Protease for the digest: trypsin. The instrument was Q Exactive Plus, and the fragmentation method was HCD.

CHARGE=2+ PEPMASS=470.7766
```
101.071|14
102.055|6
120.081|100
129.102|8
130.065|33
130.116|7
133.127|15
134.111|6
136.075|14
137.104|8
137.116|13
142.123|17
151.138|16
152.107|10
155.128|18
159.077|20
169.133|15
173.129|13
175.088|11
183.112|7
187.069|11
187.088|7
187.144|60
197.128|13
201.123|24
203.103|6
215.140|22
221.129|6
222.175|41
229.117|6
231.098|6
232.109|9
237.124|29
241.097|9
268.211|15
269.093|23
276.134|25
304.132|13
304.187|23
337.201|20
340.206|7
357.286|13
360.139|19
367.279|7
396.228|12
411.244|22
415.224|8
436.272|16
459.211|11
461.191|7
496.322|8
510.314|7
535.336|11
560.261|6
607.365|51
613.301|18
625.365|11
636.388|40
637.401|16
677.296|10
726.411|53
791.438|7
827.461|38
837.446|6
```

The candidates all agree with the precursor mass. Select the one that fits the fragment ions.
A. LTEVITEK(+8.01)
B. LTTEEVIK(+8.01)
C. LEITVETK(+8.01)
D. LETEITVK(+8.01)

B, that is, LTTEEVIK(+8.01).

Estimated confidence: high
Ion assignments:
| m/z | ion |
|---|---|
| 102.055 | imm E |
| 137.116 | y1-H2O+ |
| 155.128 | y1+ |
| 187.144 | a2+ |
| 197.128 | b2-H2O+ |
| 215.140 | b2+ |
| 268.211 | y2+ |
| 360.139 | int(TEE) |
| 367.279 | y3+ |
| 459.211 | int(TEEV) |
| 461.191 | int(TTEE) |
| 496.322 | y4+ |
| 625.365 | y5+ |
| 726.411 | y6+ |
| 827.461 | y7+ |